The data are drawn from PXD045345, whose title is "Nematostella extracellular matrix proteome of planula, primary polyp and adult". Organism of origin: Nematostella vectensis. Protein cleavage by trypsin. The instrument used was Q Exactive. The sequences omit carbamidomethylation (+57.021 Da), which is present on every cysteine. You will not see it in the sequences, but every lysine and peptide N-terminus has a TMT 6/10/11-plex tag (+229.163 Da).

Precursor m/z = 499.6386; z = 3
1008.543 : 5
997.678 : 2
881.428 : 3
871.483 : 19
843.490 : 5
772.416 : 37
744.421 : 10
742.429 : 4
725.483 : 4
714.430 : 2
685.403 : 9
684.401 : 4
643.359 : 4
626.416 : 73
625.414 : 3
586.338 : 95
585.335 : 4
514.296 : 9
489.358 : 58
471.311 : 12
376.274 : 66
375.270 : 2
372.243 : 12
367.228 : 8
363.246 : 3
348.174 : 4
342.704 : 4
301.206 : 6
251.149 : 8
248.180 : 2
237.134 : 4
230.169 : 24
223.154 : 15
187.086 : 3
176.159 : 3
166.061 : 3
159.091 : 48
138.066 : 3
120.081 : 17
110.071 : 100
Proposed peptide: AAVDWVHIK (0.99)
Modified residues: only the fixed ones | Formula: C65[13C]8H115N15[15N]2O16 | Intensity explained: 87% | Bond coverage: 8 of 8 | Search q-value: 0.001 | From protein: Cytosolic purine 5'-nucleotidase (NEMVEDRAFT_v1g179376, A7RLG5) | Location: 195-203 | Organism: Nematostella vectensis
Assigned peaks: 110.071 (H immonium), 586.338 (b4+), 626.416 (y3+), 376.274 (y1+), 489.358 (y2+), 159.091 (W immonium), 772.416 (b5+), 230.169 (whole tag), 871.483 (b6+), 223.154 (HI-CO internal), 471.311 (b3+), 372.243 (b2+), 744.421 (a5+), 251.149 (HI internal), 301.206 (b1+), 1008.543 (b7+), 843.490 (a6+), 237.134 (VH internal), 725.483 (y4+), 363.246 (y4++)